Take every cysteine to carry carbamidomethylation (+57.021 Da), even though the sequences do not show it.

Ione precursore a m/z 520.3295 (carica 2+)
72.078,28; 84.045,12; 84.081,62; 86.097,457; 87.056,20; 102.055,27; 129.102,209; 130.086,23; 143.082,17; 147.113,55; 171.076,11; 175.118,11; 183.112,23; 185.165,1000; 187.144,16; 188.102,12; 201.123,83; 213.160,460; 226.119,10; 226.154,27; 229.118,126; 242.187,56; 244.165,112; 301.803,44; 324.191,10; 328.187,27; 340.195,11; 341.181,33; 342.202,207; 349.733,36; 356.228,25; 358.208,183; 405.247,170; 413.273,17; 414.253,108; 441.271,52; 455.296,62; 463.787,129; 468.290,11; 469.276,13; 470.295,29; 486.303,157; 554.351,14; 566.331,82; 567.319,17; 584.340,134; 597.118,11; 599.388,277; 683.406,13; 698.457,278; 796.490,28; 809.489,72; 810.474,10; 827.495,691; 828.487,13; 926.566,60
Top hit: LVEVLKNPK, 99%
Monoisotopic mass: 1038.6437 Da | Intensity explained: 93% | Bonds covered: 8 of 8 | Precursor neutral mass: 1038.644 Da
Assigned peaks:
147.113  y1
244.165  y2
358.208  y3
486.303  y4
599.388  y5
698.457  y6
349.733  y6++
827.495  y7
414.253  y7++
926.566  y8
463.787  y8++
213.160  b2
342.202  b3
441.271  b4
554.351  b5
796.490  b7
129.102  y1-H2O
130.086  y1-NH3
226.154  y2-H2O
340.195  y3-H2O
341.181  y3-NH3
468.290  y4-H2O
469.276  y4-NH3
809.489  y7-H2O
810.474  y7-NH3
405.247  y7-H2O++
324.191  b3-H2O
185.165  a2
413.273  a4
201.123  int(VE-CO)
229.118  int(VE)
242.187  int(LK)
328.187  int(VEV)
356.228  int(LKN)
455.296  int(VLKN)
470.295  int(EVLK)
84.045  imm(E-H2O)
84.081  imm(K-NH3)
86.097  imm(L/I)
87.056  imm(N)
102.055  imm(E)

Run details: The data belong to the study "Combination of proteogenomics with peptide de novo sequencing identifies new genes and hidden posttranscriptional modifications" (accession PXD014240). The biological material was derived from Sordaria macrospora. Sample conditions: strain: R19027 (wild type); genotype: wild type; genome: PRJNA391581; material: mycelium; time: 7 days; medium: BMM liquid medium; method: trypsin digestion, pH 8. Peptides were generated by digestion with trypsin.